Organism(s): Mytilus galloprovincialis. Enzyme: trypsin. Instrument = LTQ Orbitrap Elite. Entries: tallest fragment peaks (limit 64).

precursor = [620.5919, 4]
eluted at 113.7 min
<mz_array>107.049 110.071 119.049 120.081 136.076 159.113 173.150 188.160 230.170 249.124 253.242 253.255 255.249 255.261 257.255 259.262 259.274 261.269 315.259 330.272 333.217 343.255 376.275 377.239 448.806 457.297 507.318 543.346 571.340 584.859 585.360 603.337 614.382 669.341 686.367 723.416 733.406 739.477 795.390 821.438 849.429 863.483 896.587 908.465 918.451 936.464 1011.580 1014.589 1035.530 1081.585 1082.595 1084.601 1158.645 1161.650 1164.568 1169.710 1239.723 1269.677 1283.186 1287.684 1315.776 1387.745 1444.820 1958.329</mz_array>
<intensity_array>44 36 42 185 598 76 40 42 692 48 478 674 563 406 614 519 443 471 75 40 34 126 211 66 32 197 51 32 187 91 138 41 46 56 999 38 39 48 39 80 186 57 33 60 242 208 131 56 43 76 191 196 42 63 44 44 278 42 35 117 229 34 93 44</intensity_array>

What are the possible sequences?
(+229.16)-LNNDYSVEFGSQYK(+229.16)K(+229.16)
P(correct): 99%

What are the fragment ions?
686.367 is b4, 230.170 is cleaved tag, 136.076 is immonium Y, 918.451 is b6-H2O, 1315.776 is y7, 376.275 is y1, 936.464 is b6, 457.297 is b2, 571.340 is b3, 849.429 is b5, 120.081 is immonium F, 343.255 is b1, 1444.820 is y8, 584.859 is y6²⁺, 821.438 is a5, 315.259 is a1, 908.465 is a6, 669.341 is b4-NH3, 1164.568 is b8, 1035.530 is b7, 543.346 is a3, 448.806 is y3²⁺

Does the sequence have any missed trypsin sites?
Yes; the enzyme missed 1, after K14.

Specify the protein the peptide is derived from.
Vitellinogen open beta-sheet domain-containing protein (MGAL_10B011716, A0A8B6HL13), residues 774 to 788 (other genes whose proteins hold it: 1).